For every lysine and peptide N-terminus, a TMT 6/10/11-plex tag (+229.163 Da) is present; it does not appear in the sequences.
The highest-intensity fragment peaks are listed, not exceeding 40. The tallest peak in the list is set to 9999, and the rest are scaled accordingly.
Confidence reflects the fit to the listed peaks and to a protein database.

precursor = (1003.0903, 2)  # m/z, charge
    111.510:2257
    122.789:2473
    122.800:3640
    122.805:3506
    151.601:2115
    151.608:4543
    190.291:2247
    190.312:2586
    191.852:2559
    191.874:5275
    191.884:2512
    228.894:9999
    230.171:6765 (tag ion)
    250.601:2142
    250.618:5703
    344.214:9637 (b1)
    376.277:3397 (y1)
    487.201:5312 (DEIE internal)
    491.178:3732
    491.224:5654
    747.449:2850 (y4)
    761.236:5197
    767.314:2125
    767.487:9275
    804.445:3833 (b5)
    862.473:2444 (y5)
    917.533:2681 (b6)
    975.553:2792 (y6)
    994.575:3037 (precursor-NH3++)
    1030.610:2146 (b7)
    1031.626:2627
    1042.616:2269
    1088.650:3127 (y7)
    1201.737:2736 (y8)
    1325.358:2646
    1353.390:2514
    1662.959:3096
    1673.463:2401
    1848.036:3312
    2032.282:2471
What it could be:
- NPYSLILLDEIEK, probability 99%
Modifications: only the fixed ones
Calculated monoisotopic mass: 2004.1549 Da
Mass error: +5.6 ppm
Explained intensity: 34%
Backbone bonds with an ion: 7 of 12
Residues whose order the peaks leave open: P2-L5, E10-E12

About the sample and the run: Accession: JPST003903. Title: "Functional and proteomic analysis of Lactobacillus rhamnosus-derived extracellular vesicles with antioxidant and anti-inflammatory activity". Sample species: Lacticaseibacillus rhamnosus. The sample: strain: BS-Pro-8 (KCTC 15876BP); material: bacterial vesicles (extracellular vesicles and cell-derived vesicles, pooled); method: TMT 6-plex, nano-LC C18, Orbitrap Exploris 480; tmt channels: extracellular vesicles and cell-derived vesicles. For digestion, trypsin was used. Fragmented using HCD.